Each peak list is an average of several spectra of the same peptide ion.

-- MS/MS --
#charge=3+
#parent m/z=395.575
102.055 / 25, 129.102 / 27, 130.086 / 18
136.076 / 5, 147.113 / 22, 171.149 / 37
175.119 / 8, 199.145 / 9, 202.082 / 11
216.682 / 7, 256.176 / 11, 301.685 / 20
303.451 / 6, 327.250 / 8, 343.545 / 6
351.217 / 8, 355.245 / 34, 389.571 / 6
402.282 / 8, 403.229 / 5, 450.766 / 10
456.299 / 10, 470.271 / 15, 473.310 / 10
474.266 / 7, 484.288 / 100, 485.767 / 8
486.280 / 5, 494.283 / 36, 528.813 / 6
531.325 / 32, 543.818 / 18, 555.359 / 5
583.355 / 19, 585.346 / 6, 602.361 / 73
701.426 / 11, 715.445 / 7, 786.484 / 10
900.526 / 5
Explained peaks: y1+ +K = 147.113, y3+ +RV = 402.282, y4+ +E = 531.325, y5+ +A = 602.361, y5++ = 301.685, y6+ +V = 701.426, y6++ = 351.217, y9+++ +VVE = 343.545, b2+ +RV = 256.176, b3+ +V = 355.245, b4+ +E = 484.288, b5+ +V = 583.355, b8++ +AER = 470.271, y1-H2O+ = 129.102, y1-NH3+ = 130.086, a3+ = 327.250, a4+ = 456.299, a5+ = 555.359, precursor-H2O+++ = 389.571, int VV-CO = 171.149, int VV = 199.145, imm E = 102.055
Hits:
1. RVVEVAERVK: 0.99
Modified residues: none | Formula: C51H93N17O15 | Theoretical neutral mass: 1183.7037 Da | Bonds covered: 9 of 9 | Protein match: Glyoxylate/hydroxypyruvate reductase B (ghrB, P37666) | Residues: 117-126 | Protein's organism: Escherichia coli | Order not shown by the fragments: none

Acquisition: organism=Escherichia coli. Precursor fragmentation: HCD.